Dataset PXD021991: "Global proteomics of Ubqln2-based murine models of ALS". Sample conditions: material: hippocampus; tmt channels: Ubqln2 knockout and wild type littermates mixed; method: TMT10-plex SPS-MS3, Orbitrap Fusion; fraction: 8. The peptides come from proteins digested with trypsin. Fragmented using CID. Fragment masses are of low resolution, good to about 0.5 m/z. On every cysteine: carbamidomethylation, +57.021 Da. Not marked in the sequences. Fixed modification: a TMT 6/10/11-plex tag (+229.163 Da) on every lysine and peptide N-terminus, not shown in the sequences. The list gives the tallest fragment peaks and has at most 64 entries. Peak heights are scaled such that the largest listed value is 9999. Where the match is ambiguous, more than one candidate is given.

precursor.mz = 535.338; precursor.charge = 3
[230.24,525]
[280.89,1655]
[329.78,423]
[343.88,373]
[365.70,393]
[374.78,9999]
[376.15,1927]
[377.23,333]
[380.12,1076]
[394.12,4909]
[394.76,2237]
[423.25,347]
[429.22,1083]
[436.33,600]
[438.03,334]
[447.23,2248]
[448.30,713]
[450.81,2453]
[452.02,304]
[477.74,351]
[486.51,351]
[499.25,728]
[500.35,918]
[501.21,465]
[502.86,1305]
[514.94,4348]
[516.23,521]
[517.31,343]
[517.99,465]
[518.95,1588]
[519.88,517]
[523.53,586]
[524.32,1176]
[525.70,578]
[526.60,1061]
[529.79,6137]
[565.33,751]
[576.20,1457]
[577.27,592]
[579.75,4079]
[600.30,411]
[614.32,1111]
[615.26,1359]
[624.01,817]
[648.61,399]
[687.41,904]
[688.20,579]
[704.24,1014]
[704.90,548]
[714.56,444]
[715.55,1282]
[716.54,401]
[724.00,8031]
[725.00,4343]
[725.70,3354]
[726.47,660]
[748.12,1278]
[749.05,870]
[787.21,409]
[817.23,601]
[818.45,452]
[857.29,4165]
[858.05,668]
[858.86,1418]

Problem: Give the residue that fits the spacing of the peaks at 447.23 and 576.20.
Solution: Gap of 128.97 observed, consistent with residue mass 129.04 for glutamate (E).

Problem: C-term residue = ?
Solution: The residue is lysine (K).

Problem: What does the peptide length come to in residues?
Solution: The peptide is 8 residues long.

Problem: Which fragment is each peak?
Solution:
376.15	y1
447.23	y2
576.20	y3
704.24	y4
394.12	b3++
450.81	b4++
514.94	b5++
579.75	b6++
615.26	b7++
429.22	y2-H2O
500.35	y7-H2O++
377.23	y1 M+1
448.30	y2 M+1
577.27	y3 M+1

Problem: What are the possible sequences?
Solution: KAEIQEAK
Posterior probability: 99%
Close rivals: none in contention

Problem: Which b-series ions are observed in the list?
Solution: b3, b4, b5, b6 and b7.

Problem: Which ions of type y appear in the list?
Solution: y1, y2, y3 and y4.

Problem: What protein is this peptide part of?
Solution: RAB guanine nucleotide exchange factor (GEF) 1 (Rabgef1, D3Z2L2, Mus musculus), residues 115 to 122.

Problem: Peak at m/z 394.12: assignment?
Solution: m/z 394.12 is identified as b3++, representing the first 3 residues (KAE), charge 2+.